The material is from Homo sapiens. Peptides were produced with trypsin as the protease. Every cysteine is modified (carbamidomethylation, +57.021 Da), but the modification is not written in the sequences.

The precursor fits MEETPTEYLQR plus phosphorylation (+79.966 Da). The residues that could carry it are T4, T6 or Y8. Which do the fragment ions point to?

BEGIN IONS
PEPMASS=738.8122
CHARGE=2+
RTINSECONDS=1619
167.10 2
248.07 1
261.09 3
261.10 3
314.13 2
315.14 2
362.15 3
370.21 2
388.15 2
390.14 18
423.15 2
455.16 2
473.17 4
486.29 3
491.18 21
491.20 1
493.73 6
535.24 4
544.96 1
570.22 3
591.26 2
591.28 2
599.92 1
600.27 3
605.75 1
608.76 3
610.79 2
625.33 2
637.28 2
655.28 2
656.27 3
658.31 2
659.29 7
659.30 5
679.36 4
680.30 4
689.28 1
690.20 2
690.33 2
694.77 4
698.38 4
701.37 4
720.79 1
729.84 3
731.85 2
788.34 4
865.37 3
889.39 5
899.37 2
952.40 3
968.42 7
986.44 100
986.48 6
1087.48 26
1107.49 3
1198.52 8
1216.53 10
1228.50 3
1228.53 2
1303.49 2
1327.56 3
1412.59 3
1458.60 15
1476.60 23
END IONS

The modification is located at Y8, i.e. MEETPTEY(+79.97)LQR. The observation of y4 at 659.29, b6 at 689.28 and y5 at 788.34 is consistent with Y8 and inconsistent with T6. Putting the modification on Y8 matches b4 at 491.18, y4 at 659.29 and y7 at 986.44; putting it on T4 does not.

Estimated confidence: very high, 99%
Ions assigned:
  261.09 b2
  390.14 b3
  473.17 b4-H2O
  491.18 b4
  535.24 y8-H2O^2+
  570.22 b5-H2O
  608.76 y9^2+
  659.29 y4
  689.28 b6
  788.34 y5
  889.39 y6
  968.42 y7-H2O
  986.44 y7
  1087.48 y8
  1198.52 y9-H2O
  1216.53 y9
  1327.56 y10-H2O
  1476.60 prec